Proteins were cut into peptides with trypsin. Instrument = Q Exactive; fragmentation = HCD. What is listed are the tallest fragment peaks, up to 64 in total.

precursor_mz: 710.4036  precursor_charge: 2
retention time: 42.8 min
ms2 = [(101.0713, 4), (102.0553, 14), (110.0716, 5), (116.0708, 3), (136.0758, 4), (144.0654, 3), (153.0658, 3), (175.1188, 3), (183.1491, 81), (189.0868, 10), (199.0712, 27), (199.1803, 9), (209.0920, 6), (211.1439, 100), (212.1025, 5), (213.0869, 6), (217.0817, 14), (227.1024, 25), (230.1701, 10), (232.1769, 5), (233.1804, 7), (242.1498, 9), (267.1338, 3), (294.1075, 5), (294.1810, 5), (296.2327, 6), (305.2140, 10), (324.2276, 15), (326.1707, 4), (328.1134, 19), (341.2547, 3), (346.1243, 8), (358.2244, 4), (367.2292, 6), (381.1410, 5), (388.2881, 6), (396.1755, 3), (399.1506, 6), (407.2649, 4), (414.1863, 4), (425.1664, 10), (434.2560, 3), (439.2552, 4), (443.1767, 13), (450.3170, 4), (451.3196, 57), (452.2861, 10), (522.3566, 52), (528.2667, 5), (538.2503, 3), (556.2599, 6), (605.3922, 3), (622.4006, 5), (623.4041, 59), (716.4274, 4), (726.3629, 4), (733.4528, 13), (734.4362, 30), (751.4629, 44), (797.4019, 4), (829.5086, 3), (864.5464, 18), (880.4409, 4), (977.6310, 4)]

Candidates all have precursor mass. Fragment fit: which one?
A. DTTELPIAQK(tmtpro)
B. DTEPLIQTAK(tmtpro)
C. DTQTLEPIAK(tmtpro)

B, i.e. DTEPLIQTAK(tmtpro).

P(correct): 99%
Peak assignments: int. PL at 211.1439 | int. PL-28 at 183.1491 | y3 at 623.4041 | y1 at 451.3196 | y2 at 522.3566 | y4 at 751.4629 | y4-17 at 734.4362 | b2-18 at 199.0712 | int. EP at 227.1024 | b3-18 at 328.1134 | y5 at 864.5464 | int. PLI at 324.2276 | b2 at 217.0817 | immonium E at 102.0553 | y4-18 at 733.4528 | b4 at 443.1767 | a2 at 189.0868 | b4-18 at 425.1664 | intact tag at 305.2140 | int. PLIQ at 452.2861 | int. IQ at 242.1498 | b3 at 346.1243 | int. EP-18 at 209.0920 | b5 at 556.2599 | a5 at 528.2667 | b7 at 797.4019 | b8-18 at 880.4409 | immonium Q at 101.0713 | y6 at 977.6310 | y3-18 at 605.3922 | b5-18 at 538.2503